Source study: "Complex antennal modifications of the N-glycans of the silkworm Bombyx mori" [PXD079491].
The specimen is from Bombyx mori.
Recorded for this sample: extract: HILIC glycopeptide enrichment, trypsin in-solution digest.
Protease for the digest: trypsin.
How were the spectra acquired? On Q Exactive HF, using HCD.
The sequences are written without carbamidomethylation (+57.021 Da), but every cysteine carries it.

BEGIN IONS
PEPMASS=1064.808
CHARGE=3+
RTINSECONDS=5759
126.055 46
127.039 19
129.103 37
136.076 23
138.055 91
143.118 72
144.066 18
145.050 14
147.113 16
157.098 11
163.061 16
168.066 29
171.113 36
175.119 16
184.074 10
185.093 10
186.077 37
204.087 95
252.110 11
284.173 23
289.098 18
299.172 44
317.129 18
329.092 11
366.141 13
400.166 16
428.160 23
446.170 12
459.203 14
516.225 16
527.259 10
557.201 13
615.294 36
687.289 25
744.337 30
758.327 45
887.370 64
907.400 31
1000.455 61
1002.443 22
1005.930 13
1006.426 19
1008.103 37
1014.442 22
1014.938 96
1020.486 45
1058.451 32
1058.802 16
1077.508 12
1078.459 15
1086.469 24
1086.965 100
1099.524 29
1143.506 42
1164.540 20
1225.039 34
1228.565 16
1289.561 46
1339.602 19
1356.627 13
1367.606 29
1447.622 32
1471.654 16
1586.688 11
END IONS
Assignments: 129.103 = y1-H2O; 136.076 = imm. Y; 143.118 = a2; 147.113 = y1; 157.098 = internal GV; 171.113 = b2; 185.093 = internal SP; 284.173 = y2; 289.098 = internal QC; 299.172 = b3; 317.129 = internal CGV; 446.170 = internal CGVE; 459.203 = b4; 516.225 = b5; 527.259 = y4; 615.294 = b6; 687.289 = y5; 744.337 = b7; 758.327 = y6; 887.370 = y7; 907.400 = b8; 1000.455 = y8; 1005.930 = y18-H2O++; 1006.426 = y18-NH3++; 1008.103 = y27+++; 1014.938 = y18++; 1020.486 = b9; 1058.451 = y19++; 1058.802 = p-H2O+++; 1077.508 = b10; 1078.459 = y20-NH3++; 1086.965 = y20++; 1099.524 = y9; 1143.506 = y21++; 1164.540 = b11; 1225.039 = y22++; 1228.565 = y10; 1289.561 = y23++; 1339.602 = y11-NH3; 1356.627 = y11; 1367.606 = y25++; 1447.622 = y26++; 1471.654 = y12; 1586.688 = y13
Best hit: AVQCGVEYIGSPSGSNN[Deamidated]DQEVIEACNEHK, likely, 80% / AVQCGVEYIGSPSGSN[Deamidated]NDQEVIEACNEHK, unlikely, 15%
The peaks do not settle the modification site.
Protein: Bifunctional purine biosynthesis protein ATIC (A0A8R2HNV9)